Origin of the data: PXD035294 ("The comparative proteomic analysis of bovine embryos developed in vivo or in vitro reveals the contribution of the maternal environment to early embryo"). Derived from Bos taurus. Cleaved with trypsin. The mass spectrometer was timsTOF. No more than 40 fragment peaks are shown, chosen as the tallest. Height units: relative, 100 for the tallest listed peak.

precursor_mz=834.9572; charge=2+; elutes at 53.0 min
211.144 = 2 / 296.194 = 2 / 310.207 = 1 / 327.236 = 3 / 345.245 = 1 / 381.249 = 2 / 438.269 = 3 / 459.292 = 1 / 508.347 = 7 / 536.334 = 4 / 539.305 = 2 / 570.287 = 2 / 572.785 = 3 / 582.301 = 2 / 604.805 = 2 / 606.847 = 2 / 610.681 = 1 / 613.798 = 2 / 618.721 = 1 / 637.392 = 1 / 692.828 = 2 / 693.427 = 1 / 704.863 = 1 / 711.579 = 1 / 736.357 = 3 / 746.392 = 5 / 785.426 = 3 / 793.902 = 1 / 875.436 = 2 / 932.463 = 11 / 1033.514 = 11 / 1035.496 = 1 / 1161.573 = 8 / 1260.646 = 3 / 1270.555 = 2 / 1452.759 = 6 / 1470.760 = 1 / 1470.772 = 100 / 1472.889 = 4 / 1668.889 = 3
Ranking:
1. VVPLVQTGETDANVVK: confident, 99%
Modified residues: none
Calculated monoisotopic mass: 1667.9094 Da
Mass error: -5.7 ppm
Share of listed intensity explained: 79%
Cleavages seen: 11 of 15
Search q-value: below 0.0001
Protein: Corrinoid adenosyltransferase MMAB (MMAB, Q58D49)
Location: 190-205
Measured neutral mass: 1667.900 Da
Ion assignments:
211.144 = 2 <internal PL> / 296.194 = 2 <b3+> / 310.207 = 1 <?> / 327.236 = 3 <y3-H2O+> / 345.245 = 1 <y3+> / 381.249 = 2 <?> / 438.269 = 3 <internal PLVQ> / 459.292 = 1 <y4+> / 508.347 = 7 <b5+> / 536.334 = 4 <?> / 539.305 = 2 <?> / 570.287 = 2 <?> / 572.785 = 3 <y11-NH3++> / 582.301 = 2 <?> / 604.805 = 2 <?> / 606.847 = 2 <?> / 610.681 = 1 <?> / 613.798 = 2 <?> / 618.721 = 1 <?> / 637.392 = 1 <?> / 692.828 = 2 <?> / 693.427 = 1 <?> / 704.863 = 1 <?> / 711.579 = 1 <?> / 736.357 = 3 <?> / 746.392 = 5 <y7+> / 785.426 = 3 <y15++> / 793.902 = 1 <?> / 875.436 = 2 <y8+> / 932.463 = 11 <y9+> / 1033.514 = 11 <y10+> / 1035.496 = 1 <?> / 1161.573 = 8 <y11+> / 1260.646 = 3 <y12+> / 1270.555 = 2 <?> / 1452.759 = 6 <y14-H2O+> / 1470.760 = 1 <?> / 1470.772 = 100 <y14+> / 1472.889 = 4 <?> / 1668.889 = 3 <?>